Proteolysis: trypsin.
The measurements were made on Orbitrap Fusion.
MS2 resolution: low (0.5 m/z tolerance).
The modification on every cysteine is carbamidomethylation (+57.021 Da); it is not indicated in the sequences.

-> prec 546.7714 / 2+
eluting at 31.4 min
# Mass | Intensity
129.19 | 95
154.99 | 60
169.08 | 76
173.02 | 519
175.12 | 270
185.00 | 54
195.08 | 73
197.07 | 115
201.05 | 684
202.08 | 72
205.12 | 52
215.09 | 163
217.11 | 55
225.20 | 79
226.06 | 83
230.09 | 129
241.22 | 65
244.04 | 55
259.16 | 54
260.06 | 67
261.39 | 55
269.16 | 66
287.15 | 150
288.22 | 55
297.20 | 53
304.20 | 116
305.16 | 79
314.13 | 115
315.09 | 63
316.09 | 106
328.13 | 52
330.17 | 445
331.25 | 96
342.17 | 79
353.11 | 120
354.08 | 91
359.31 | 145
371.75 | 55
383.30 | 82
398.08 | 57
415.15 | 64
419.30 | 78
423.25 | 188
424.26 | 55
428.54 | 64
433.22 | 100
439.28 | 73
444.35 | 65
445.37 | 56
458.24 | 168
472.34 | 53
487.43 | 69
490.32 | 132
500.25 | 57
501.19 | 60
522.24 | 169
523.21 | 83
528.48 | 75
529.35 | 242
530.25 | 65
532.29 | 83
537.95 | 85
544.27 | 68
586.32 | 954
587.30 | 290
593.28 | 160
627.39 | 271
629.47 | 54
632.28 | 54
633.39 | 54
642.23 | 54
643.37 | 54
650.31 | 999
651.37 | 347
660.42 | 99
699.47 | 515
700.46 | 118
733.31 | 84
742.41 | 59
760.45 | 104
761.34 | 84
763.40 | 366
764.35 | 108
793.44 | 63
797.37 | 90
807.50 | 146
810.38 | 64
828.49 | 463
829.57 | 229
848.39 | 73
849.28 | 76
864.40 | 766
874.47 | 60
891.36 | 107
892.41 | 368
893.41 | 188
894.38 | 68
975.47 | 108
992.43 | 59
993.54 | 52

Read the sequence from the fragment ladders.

The precursor at m/z 546.7714 with charge 2+ has a neutral mass of 1091.528 Da.

y series, reading in from the C-terminus, initial value water plus a proton (19.018):
y1 175.12: +156.10 = R
y3 423.25: +248.13 = a gap that could be F + T, or M(+15.99) + T
y4 522.24: +98.99 = V
y5 593.28: +71.04 = A
y6 650.31: +57.03 = G
y7 763.40: +113.09 = L/I
y8 892.41: +129.01 = E
Remaining mass between the last y ion and MH+: 200.13 = a gap that could be A + E, or L/I + S, or T + V

b ladder, read from the N-terminal end, beginning with a proton (1.007):
b2 201.05: +200.04 = a gap that could be A + E, or L/I + S, or T + V
b3 330.17: +129.12 = E
b5 500.25: +170.08 = a gap that could be A + V, or G + L/I

Reading, N- to C-terminus: [200.04]ELGAV[248.13]R (unresolved stretches are given as masses). L is written for L/I.

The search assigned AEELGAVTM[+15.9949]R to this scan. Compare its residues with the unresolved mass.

The gap of 200.04 is AE, calculated 200.080.
The gap of 248.13 is TM[+15.9949], calculated 248.083.
The peptide's calculated mass is 1091.528 Da.

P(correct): 99%
Assignments:
173.02  a2
175.12  y1
201.05  b2
304.20  y2-H2O
330.17  b3
415.15  a4
423.25  y3
424.26  y3 M+1
500.25  b5
522.24  y4
537.95  precursor-H2O++
593.28  y5
632.28  y6-H2O
650.31  y6
651.37  y6 M+1
763.40  y7
764.35  y7 M+1
874.47  y8-H2O
892.41  y8
893.41  y8 M+1